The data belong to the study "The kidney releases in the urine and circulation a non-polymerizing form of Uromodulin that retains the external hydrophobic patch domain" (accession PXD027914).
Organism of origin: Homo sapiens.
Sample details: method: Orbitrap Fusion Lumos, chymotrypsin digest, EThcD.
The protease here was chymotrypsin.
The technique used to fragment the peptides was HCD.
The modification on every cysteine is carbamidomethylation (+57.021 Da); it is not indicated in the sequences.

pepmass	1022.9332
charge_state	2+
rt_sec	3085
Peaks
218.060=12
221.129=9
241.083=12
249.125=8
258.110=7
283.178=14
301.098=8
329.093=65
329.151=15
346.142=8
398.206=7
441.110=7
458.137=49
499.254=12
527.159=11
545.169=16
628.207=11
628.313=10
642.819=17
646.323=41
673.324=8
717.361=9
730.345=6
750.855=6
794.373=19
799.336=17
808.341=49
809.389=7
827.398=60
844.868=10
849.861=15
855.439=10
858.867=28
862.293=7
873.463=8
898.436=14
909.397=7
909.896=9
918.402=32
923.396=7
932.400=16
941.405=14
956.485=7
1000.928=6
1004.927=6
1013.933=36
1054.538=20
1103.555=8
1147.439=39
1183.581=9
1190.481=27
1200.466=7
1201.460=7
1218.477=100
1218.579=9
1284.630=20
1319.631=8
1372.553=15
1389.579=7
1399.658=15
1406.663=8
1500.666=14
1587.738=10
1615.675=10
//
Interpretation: CGQ[-17.0265]ESTDTERAPGKDTFY
Confidence: 75%
Alternative assignments: none of these (25%)
Ion assignments:
mz,ion
329.151,y2
673.324,y5
730.345,y6
827.398,y7
898.436,y8
1054.538,y9
1183.581,y10
1284.630,y11
642.819,y11(2+)
1399.658,y12
750.855,y13(2+)
1587.738,y14
794.373,y14(2+)
218.060,b2
329.093,b3
458.137,b4
545.169,b5
862.293,b8
1147.439,b10
1218.477,b11
1372.553,b13
1615.675,b15
808.341,b15(2+)
858.867,b16(2+)
932.400,b17(2+)
809.389,y7-H2O
441.110,b4-NH3
527.159,b5-H2O
628.207,b6-H2O
1200.466,b11-H2O
1201.460,b11-NH3
799.336,b15-H2O(2+)
849.861,b16-H2O(2+)
923.396,b17-H2O(2+)
301.098,a3
1190.481,a11
1013.933,prec-H2O(2+)
221.129,TF-CO internal
241.083,Q[-17.0265]E internal
249.125,TF internal
283.178,PGK internal
398.206,PGKD internal
499.254,PGKDT internal
646.323,PGKDTF internal